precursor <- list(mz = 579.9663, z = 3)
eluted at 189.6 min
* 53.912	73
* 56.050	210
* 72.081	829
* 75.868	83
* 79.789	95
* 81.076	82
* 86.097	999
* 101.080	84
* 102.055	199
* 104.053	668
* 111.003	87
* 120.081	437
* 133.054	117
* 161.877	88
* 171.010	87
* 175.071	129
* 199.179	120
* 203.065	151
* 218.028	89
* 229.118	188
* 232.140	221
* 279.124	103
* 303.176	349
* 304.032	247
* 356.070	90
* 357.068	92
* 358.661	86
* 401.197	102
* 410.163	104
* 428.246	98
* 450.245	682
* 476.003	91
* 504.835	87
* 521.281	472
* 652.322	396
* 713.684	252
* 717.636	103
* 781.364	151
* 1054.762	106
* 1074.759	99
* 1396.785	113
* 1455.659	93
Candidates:
1. SDGGLLTTLVEMAFAGR	highly likely, 90%
Formula: C75H124N20O25S | Theoretical neutral mass: 1736.8767 Da | Matched intensity: 66% | Bond coverage: 7 of 16 | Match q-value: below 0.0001 | From protein: Phosphoribosylformylglycinamidine synthase (CNAG_04192, J9VWG3) | Position in protein: 932-948 | Organism: Cryptococcus neoformans
Peak labels:
* 53.912	73 unassigned
* 56.050	210 unassigned
* 72.081	829 V immonium
* 75.868	83 unassigned
* 79.789	95 unassigned
* 81.076	82 unassigned
* 86.097	999 L/I immonium
* 101.080	84 unassigned
* 102.055	199 E immonium
* 104.053	668 M immonium
* 111.003	87 unassigned
* 120.081	437 F immonium
* 133.054	117 unassigned
* 161.877	88 unassigned
* 171.010	87 unassigned
* 175.071	129 a(2)
* 199.179	120 unassigned
* 203.065	151 b(2)
* 218.028	89 unassigned
* 229.118	188 internal VE
* 232.140	221 y(2)
* 279.124	103 unassigned
* 303.176	349 y(3)
* 304.032	247 unassigned
* 356.070	90 unassigned
* 357.068	92 unassigned
* 358.661	86 unassigned
* 401.197	102 unassigned
* 410.163	104 unassigned
* 428.246	98 unassigned
* 450.245	682 y(4)
* 476.003	91 unassigned
* 504.835	87 unassigned
* 521.281	472 y(5)
* 652.322	396 y(6)
* 713.684	252 unassigned
* 717.636	103 unassigned
* 781.364	151 y(7)
* 1054.762	106 unassigned
* 1074.759	99 unassigned
* 1396.785	113 unassigned
* 1455.659	93 unassigned

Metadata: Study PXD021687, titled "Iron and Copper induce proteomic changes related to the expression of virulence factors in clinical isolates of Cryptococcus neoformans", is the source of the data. The origin of the sample is Cryptococcus neoformans VNI. Sample details: strain: clinical isolate 2807 (VNI); material: cytoplasmic protein extract of yeast cells; medium: minimal medium. Cleavage enzyme: trypsin. Acquisition instrument: Q Exactive HF.